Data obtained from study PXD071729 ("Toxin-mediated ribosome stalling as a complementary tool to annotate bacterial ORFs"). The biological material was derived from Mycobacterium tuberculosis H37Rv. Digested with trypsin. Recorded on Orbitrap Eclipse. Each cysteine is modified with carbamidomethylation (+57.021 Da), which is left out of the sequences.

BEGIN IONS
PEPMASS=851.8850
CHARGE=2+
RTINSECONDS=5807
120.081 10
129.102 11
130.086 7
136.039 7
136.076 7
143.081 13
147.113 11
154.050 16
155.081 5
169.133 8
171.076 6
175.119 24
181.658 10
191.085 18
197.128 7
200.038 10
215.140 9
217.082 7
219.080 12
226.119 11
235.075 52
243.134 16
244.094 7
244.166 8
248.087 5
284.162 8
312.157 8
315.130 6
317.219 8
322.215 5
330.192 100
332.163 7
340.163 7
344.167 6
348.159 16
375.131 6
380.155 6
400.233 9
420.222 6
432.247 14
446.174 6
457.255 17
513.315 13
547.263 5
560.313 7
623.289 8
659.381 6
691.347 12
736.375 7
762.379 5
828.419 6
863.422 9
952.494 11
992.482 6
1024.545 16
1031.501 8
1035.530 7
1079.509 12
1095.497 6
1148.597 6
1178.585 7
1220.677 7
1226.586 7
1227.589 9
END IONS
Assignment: SM[+15.9949]LEFSETAMQDAVK
Chance of being right: 99%
Modified residues: oxidation on M2
Monoisotopic mass: 1701.7590 Da
Error: -2.1 ppm
Explained intensity: 31%
Protein match: Cysteine--tRNA ligase (cysS, P9WFW1)
Location: 301-315
Observed mass: 1701.755 Da
Labelled peaks:
  120.081 F immonium
  129.102 y1-H2O+
  130.086 y1-NH3+
  147.113 y1+
  171.076 b2-CH4SO+
  235.075 b2+
  284.162 b3-CH4SO+
  315.130 int. QDA
  317.219 y3+
  348.159 b3+
  432.247 y4+
  446.174 int. AMQD
  560.313 y5+
  691.347 y6+
  762.379 y7+
  863.422 y8+
  992.482 y9+
  1079.509 y10+
  1226.586 y11+
  1227.589 y11+ M+1